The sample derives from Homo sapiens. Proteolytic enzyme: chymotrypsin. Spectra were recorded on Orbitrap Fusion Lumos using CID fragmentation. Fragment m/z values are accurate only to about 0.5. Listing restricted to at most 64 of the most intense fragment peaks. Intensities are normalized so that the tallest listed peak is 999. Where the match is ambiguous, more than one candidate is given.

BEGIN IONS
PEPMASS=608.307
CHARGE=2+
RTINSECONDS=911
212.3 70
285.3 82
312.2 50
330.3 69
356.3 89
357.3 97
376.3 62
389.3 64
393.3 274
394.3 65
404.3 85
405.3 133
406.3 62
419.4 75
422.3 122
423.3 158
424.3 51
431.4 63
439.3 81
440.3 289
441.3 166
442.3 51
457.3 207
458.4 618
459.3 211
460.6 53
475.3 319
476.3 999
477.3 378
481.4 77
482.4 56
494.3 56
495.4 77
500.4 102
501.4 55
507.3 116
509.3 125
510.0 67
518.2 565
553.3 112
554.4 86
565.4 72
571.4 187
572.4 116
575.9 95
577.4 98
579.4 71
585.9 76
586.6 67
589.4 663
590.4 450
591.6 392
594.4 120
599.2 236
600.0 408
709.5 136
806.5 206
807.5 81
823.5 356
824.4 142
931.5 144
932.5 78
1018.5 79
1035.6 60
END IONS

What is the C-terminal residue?
It is tyrosine (Y).

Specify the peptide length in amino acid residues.
10 residues.

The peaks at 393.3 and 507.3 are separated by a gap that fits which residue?
A residue mass of 114.0, that of asparagine (N), matches the observed gap of 114.0.

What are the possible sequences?
  QRPVIDNPNY (high, 99%)

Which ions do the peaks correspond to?
y3 +PNY 393.3, y4 +N 507.3, y8 931.5, b2 +QR 285.3, b4 +PV 481.4, b5 +I 594.4, b6 +D 709.5, b7 +N 823.5, b9^2 +PN 518.2, y3-NH3 376.3, b5-NH3 577.4, b7-NH3 806.5, parent-H2O^2 599.2, y3+i 394.3, b7-NH3+i 807.5, b7+i 824.4, y8+i 932.5

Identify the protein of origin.
Calnexin (CANX, P27824), residues 370 to 379.